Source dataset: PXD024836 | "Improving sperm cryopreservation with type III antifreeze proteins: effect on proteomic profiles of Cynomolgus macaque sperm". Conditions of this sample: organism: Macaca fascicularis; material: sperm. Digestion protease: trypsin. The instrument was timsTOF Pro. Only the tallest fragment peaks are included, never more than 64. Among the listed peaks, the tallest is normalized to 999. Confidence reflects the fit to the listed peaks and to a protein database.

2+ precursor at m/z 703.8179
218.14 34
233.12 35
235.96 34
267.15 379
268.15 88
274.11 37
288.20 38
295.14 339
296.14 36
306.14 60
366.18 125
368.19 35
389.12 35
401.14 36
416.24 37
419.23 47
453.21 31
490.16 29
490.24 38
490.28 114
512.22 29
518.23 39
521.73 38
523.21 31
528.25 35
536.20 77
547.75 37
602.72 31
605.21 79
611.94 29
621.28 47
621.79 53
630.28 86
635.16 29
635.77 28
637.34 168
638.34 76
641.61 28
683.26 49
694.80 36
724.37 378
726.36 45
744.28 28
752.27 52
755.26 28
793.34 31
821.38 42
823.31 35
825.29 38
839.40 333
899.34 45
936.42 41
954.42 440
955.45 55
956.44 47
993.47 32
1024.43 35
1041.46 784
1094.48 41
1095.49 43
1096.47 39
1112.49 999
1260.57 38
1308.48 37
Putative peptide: FFASDDSFAMIR
Match confidence: confident
PTMs: none | Elemental formula: C64H91N15O19S | Calculated monoisotopic mass: 1405.6336 Da | Precursor mass error: -8.8 ppm | Matched intensity: 74% | Backbone bonds with an ion: 9 of 11 | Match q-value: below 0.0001 | Termini: one end was not made by the enzyme | Residues whose order the peaks leave open: A9-M10, I11-R12
Peak assignments: 1112.49: y10; 1041.46: y9; 954.42: y8; 267.15: a2; 724.37: y6; 295.14: b2; 839.40: y7; 637.34: y5; 366.18: b3; 490.28: y4; 630.28: y11^2+; 306.14: internal-FAS; 621.79: y11-H2O^2+ iso1; 752.27: b7-H2O; 683.26: b6; 621.28: y11-H2O^2+; 1095.49: y10-H2O iso1; 936.42: y8-H2O; 1094.48: y10-H2O; 288.20: y2; 694.80: prec-H2O^2+; 1024.43: y9-NH3; 512.22: y9-H2O^2+